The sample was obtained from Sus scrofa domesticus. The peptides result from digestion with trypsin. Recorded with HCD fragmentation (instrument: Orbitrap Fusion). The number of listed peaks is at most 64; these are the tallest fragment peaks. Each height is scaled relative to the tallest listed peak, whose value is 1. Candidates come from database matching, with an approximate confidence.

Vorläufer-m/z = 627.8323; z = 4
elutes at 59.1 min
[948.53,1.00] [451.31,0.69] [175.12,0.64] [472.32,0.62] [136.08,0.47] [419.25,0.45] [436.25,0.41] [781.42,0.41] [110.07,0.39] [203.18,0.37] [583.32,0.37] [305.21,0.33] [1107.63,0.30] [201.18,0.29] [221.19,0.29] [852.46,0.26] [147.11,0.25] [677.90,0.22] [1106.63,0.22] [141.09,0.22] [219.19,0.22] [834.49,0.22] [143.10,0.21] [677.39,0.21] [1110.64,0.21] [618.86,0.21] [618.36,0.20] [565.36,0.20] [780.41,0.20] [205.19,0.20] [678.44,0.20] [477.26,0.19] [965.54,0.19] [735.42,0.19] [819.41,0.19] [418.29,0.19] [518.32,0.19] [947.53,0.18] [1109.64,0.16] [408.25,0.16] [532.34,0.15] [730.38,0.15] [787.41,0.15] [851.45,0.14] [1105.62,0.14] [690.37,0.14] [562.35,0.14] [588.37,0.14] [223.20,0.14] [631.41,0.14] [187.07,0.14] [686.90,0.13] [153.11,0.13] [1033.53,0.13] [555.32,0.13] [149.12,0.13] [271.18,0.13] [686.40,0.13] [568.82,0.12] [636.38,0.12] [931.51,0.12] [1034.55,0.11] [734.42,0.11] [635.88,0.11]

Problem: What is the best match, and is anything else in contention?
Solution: [+304.2054]-MFFGEGQASLSFSHLNK[+304.2054]
Reliability: 99%

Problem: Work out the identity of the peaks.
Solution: immonium H at 110.07 | y4++ at 408.25 | b1 at 436.25 | y1 at 451.31 | a2 at 555.32 | y2 at 565.36 | y7++ at 568.82 | b2 at 583.32 | y3 at 678.44 | b3 at 730.38 | b4 at 787.41 | y13-H2O++ at 852.46

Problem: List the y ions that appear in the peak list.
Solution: y1, y2, y3, y4 and y7.